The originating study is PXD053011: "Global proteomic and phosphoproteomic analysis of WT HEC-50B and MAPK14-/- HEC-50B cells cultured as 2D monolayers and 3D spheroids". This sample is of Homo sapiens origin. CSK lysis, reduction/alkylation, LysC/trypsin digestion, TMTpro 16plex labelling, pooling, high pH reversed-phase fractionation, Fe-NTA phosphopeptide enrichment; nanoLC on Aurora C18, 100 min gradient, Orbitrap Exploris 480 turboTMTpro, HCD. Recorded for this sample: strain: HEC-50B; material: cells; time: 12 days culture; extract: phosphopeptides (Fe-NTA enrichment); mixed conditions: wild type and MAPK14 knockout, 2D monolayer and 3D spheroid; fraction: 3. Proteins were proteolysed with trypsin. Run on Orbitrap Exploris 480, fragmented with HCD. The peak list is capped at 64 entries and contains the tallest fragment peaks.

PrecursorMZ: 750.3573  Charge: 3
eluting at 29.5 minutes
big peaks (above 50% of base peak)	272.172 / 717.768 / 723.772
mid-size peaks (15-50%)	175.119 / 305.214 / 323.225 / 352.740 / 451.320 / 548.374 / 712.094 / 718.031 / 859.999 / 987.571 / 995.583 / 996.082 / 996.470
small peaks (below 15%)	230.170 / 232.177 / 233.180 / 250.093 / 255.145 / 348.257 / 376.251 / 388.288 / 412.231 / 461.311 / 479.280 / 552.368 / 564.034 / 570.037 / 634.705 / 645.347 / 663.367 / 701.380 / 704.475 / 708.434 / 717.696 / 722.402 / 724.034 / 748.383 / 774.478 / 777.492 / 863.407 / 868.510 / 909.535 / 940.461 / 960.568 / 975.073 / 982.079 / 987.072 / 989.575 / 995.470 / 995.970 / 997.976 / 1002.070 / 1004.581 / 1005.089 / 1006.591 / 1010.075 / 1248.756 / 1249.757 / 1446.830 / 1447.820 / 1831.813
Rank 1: [TMTpro]-AGAEDDEEK[TMTpro]GEGT[Phospho]PR, 90%
Chemical formula: C77[13C]14H148N21[15N]4O38P
Mass error: -0.2 ppm
Backbone bonds with an ion: 5 of 14
From protein: Zinc finger CCCH domain-containing protein 18 (ZC3H18, Q86VM9)
Order not fixed by the main ion series: G2-D5, E7-T13
Fragment assignments:
175.119	y1
272.172	y2
376.251	b1
748.383	b5
863.407	b6
255.145	y2-NH3
412.231	y4-H3PO4
940.461	b13-H3PO4^2
348.257	a1
717.696	precursor-H3PO4^3
305.214	intact tag